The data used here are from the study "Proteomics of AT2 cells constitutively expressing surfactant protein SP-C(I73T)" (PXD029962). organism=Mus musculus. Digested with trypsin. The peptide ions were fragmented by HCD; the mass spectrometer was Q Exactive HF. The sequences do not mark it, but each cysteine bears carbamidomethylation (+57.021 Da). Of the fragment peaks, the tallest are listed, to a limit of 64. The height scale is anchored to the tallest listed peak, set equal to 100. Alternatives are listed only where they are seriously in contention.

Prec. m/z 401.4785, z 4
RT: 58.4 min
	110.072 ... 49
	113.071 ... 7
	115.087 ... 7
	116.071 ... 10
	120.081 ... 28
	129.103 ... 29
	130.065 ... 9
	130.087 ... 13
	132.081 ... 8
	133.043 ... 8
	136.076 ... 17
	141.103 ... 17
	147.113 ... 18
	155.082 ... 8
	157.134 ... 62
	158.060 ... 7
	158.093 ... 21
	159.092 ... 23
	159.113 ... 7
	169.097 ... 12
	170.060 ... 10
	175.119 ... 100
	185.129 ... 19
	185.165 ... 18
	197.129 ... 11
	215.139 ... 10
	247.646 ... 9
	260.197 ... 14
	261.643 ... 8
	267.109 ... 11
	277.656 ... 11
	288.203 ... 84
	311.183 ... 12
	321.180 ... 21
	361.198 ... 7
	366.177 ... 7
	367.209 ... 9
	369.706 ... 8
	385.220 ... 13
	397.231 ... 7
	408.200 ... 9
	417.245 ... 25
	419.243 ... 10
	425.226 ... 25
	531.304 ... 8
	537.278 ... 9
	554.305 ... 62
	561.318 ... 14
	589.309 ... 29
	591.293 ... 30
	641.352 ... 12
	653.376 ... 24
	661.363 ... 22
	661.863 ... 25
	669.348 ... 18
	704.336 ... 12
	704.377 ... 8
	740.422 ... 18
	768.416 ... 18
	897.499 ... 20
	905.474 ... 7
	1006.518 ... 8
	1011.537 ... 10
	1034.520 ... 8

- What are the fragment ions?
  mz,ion
175.12,y1+
288.20,y2+
417.25,y3+
554.31,y4+
277.66,y4++
653.38,y5+
897.50,y7+
1011.54,y8+
661.36,y11++
185.13,b2+
158.09,y1-NH3+
537.28,y4-NH3+
157.13,a2+
141.10,internal-AP-CO
155.08,internal-PG
169.10,internal-AP
267.11,internal-HE
311.18,internal-PGR
366.18,internal-VHE
425.23,internal-PGRN
669.35,internal-PGRNPF
110.07,immonium H
120.08,immonium F
661.86,y11++ M+1

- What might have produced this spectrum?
  LAPPGRNPFVHELR
Conf.: very high
Not ruled out: n/a

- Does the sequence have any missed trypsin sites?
  The sequence shows 1: after R6.